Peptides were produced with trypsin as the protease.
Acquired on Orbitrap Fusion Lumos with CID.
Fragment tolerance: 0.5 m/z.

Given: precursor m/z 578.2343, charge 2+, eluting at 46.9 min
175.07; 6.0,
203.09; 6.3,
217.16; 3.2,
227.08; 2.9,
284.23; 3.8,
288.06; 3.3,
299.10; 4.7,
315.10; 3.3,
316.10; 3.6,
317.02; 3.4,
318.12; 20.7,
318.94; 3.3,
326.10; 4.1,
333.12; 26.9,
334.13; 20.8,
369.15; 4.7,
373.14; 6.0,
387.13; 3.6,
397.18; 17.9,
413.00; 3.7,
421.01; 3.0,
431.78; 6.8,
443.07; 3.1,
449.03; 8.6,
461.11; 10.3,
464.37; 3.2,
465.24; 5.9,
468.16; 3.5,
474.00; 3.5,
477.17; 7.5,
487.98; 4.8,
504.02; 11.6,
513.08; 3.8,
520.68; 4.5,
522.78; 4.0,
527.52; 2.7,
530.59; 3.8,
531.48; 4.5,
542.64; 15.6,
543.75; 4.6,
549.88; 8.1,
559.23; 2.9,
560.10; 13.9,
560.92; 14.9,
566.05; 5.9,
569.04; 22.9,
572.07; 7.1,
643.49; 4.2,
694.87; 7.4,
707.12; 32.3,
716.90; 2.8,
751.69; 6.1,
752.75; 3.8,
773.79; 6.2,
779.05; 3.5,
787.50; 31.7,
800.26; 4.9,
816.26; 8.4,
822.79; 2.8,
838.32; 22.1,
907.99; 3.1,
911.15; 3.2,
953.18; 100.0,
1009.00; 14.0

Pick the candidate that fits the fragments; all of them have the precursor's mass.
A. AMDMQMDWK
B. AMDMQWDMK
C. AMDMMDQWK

AMDMMDQWK, option C.

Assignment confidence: 99%
Annotated peaks: y2 at 333.12, y3 at 461.11, y5 at 707.12, y6 at 838.32, y7 at 953.18, y8++ at 542.64, b2 at 203.09, b3 at 318.12, b4 at 449.03, b8 at 1009.00, y2-H2O at 315.10, y2-NH3 at 316.10, y3-H2O at 443.07, y4-NH3 at 559.23, a2 at 175.07, precursor-H2O++ at 569.04